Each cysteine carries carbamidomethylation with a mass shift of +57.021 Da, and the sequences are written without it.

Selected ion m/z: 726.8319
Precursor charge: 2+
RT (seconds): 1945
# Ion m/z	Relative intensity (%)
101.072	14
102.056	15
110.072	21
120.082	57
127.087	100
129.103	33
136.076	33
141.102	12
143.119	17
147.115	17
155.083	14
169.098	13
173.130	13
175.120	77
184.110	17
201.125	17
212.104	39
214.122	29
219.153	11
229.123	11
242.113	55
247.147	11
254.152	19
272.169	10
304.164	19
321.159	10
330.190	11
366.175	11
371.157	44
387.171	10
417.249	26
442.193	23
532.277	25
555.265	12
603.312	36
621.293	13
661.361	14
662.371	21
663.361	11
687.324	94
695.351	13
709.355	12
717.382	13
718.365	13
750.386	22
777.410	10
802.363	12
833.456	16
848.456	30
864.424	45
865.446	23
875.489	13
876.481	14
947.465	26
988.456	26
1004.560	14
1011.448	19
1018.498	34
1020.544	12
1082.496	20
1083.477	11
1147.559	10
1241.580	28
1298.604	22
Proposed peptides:
#1 [+27.9949]-NVEAM[+15.9949]NFADIER, 90%
Modifications: formylation on the N-terminus and oxidation on M5 | Mass error: +9.7 ppm | Intensity explained: 38% | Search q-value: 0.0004 | Taxon: Homo sapiens | Residues whose order the peaks leave open: N1-V2
Ion assignments: 102.056: imm E | 120.082: imm F | 175.120: y1 | 214.122: a2 | 242.113: b2 | 304.164: y2 | 371.157: b3 | 417.249: y3 | 442.193: b4 | 532.277: y4 | 603.312: y5 | 750.386: y6 | 864.424: y7 | 947.465: y8-64 | 1011.448: y8 | 1018.498: y9-64 | 1082.496: y9

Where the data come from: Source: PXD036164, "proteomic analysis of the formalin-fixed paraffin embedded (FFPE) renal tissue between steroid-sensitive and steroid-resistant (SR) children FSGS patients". Origin (species): Homo sapiens. Pediatric focal segmental glomerulosclerosis patients were compared by steroid response to find proteins and pathways linked to steroid resistance. Formalin-fixed paraffin-embedded renal biopsies from steroid-sensitive and steroid-resistant patients were profiled by label-free LC-MS/MS proteomics. The sample: material: kidney biopsy, formalin-fixed paraffin-embedded; clinical group: focal segmental glomerulosclerosis (children). The proteins underwent trypsin digestion. Spectra from Q Exactive HF, fragmentation method HCD.